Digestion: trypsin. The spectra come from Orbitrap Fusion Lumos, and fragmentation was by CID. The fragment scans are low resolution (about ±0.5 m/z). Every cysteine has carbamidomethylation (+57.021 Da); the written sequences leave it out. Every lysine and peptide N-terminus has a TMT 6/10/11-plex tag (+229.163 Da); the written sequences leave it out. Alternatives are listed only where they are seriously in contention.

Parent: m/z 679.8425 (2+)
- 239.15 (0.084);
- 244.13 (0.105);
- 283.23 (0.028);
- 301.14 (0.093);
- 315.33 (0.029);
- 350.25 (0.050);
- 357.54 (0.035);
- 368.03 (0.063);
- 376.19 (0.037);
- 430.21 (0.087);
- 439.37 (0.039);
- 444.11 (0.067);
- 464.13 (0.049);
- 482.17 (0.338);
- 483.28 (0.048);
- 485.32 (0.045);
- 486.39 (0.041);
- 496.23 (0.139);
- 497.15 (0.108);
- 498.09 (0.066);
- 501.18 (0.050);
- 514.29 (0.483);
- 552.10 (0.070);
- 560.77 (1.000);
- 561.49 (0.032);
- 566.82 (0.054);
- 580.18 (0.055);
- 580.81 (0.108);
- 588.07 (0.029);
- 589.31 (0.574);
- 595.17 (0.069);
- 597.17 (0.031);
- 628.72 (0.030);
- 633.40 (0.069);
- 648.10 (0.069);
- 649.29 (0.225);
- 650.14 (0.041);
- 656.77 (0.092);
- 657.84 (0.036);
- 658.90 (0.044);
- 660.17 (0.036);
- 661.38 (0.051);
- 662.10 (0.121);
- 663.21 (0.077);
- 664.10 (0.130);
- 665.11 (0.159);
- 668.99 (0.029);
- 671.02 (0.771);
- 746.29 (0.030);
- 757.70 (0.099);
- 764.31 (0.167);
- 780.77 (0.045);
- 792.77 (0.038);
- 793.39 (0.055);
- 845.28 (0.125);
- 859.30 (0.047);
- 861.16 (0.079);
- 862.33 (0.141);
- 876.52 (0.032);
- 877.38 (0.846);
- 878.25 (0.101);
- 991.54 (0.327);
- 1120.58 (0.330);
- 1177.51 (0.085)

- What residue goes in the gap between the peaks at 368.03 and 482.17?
  Measured gap 114.14 versus residue mass 114.04: a match to asparagine (N).

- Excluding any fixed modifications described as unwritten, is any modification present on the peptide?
  No.

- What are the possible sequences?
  {"GNIYSLNEGY": "99%"}

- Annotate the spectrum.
  239.15 [y2], 368.03 [y3], 464.13 [y4-18], 482.17 [y4], 483.28 [y4 13C], 496.23 [b3-18], 514.29 [b3], 595.17 [y5], 649.29 [a4], 671.02 [prec-18^2], 746.29 [b5-18], 764.31 [b5], 845.28 [y7], 877.38 [b6], 878.25 [b6 13C], 991.54 [b7], 1120.58 [b8], 1177.51 [b9]